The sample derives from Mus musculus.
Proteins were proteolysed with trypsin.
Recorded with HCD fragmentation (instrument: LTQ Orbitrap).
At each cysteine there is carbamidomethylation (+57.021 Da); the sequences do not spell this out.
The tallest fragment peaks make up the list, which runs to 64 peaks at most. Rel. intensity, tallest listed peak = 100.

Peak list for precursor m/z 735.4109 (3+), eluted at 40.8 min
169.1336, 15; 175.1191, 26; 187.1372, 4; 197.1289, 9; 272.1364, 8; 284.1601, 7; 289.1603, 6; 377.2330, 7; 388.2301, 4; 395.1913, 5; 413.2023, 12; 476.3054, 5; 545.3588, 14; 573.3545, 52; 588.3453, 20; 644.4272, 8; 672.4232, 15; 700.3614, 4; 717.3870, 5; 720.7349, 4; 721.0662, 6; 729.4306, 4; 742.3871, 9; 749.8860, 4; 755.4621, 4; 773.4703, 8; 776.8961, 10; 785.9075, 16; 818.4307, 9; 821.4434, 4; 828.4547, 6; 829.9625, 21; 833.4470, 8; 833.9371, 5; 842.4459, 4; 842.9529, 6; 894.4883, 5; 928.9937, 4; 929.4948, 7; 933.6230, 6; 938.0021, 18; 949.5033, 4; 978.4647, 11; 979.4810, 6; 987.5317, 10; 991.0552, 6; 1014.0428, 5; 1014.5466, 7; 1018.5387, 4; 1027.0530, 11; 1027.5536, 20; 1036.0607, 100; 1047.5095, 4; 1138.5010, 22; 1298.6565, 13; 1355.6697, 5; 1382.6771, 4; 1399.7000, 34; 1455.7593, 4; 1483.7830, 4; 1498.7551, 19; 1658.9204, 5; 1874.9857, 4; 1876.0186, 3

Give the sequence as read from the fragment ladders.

The neutral mass calculated from the precursor m/z 735.4109 and charge 3+ is 2203.211 Da.

y ions in order from the C-terminus, measured from water plus a proton (19.018):
y1 175.1191: +156.1013 = R
y2 289.1603: +114.0412 = N
y3 388.2301: +99.0698 = V
y5 588.3453: +200.1152 = possibly L/I + S, or T + V
y6 717.3870: +129.0417 = E
y7 818.4307: +101.0437 = T
y8 978.4647: +160.0340 = C(+57.02)
y9 1138.5010: +160.0363 = C(+57.02)
y10 1298.6565: +160.1555 = K(+32.06)
y11 1399.7000: +101.0435 = T
y12 1498.7551: +99.0551 = V
y13 1658.9204: +160.1653 = K(+32.06)
y15 1874.9857: +216.0653 = possibly D + T, or E + S
What is left from the last y ion to MH+: 329.23 = a gap, left open

Partial sequence: [gap 329.23][gap 216.0653]K(me2+4)VTK(me2+4)CCTE[gap 200.1152]VNR.

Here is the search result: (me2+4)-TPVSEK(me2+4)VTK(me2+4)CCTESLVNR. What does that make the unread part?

Gap 329.23 -> (me2+4)-TPV (329.225)
Gap 216.0653 -> SE (216.075)
Gap 200.1152 -> SL (200.116)
The whole peptide comes to 2203.209 Da, against 2203.211 measured.

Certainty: fairly confident
Matched peaks:
- 169.1336: PV-CO internal
- 175.1191: y1
- 197.1289: PV internal
- 272.1364: y2-NH3
- 284.1601: PVS internal
- 289.1603: y2
- 377.2330: SEK(me2+4) internal
- 388.2301: y3
- 413.2023: PVSE internal
- 476.3054: VSEK(me2+4) internal
- 573.3545: PVSEK(me2+4) internal
- 588.3453: y5
- 672.4232: PVSEK(me2+4)V internal
- 700.3614: y11++
- 717.3870: y6
- 749.8860: y12++
- 818.4307: y7
- 821.4434: y13-NH3++
- 829.9625: y13++
- 894.4883: y14++
- 928.9937: y15-H2O++
- 929.4948: y15-NH3++
- 938.0021: y15++
- 978.4647: y8
- 987.5317: y16++
- 1027.0530: y17-H2O++
- 1027.5536: y17-NH3++
- 1036.0607: y17++
- 1138.5010: y9
- 1298.6565: y10
- 1382.6771: y11-NH3
- 1399.7000: y11
- 1498.7551: y12
- 1658.9204: y13
- 1874.9857: y15